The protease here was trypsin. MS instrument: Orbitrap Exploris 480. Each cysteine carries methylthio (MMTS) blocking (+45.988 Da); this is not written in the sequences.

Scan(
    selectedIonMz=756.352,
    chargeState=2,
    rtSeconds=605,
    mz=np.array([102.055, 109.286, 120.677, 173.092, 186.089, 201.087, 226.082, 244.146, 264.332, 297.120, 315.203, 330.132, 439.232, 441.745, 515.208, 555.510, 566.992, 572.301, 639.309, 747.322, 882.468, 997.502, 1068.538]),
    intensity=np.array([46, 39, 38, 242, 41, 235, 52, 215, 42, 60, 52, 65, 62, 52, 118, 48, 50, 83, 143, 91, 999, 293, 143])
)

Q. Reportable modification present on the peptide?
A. No.

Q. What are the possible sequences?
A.
* AEENADPNVQEAPK, 99%

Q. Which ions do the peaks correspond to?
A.
882.468: y8
997.502: y9
173.092: a2
201.087: b2
1068.538: y10
639.309: internal PNVQEA
515.208: b5
572.301: y5
330.132: b3
439.232: internal PNVQ
441.745: y8²⁺
315.203: y3
102.055: E immonium
186.089: internal NA

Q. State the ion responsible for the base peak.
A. The m/z 882.468 peak is y8, meaning the last 8 residues (PNVQEAPK), charge 1+.

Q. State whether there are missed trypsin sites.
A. Missed sites: 0.

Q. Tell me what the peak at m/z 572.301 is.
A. The m/z 572.301 peak is y5, meaning the last 5 residues (QEAPK), charge 1+.

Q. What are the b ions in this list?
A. b2, b3 and b5.